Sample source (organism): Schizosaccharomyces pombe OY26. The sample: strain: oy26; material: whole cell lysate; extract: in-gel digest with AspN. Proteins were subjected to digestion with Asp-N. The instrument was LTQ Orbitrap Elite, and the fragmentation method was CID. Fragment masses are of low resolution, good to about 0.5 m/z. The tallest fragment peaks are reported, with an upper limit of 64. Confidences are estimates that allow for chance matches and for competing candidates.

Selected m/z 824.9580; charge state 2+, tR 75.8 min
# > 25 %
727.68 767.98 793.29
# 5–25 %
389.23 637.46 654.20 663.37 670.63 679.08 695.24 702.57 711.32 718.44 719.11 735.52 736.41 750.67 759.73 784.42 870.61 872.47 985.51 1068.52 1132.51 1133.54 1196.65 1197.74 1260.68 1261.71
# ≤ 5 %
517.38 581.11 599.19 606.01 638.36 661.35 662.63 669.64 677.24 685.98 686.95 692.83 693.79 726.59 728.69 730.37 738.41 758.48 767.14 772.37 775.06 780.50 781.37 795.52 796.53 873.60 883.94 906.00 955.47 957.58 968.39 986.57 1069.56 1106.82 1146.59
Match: DLPRVSGFLM[Oxidation]KKEL
Confidence: 99%
Monoisotopic mass: 1647.9018 Da
Error: -0.2 ppm
Matched intensity: 20%
Cleavages seen: 7 of 13
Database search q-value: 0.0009
Protein: Phosphoglycerate kinase (pgk1, O60101)
Position in protein: 178-191
Interpreted peaks:
389.23,y3
517.38,y4
711.32,y12 2+
759.73,b13 2+
872.47,b8
873.60,b8 M+1
957.58,a9
985.51,b9
986.57,b9 M+1
1068.52,y9
1069.56,y9 M+1
1132.51,b10
1133.54,b10 M+1
1260.68,b11
1261.71,b11 M+1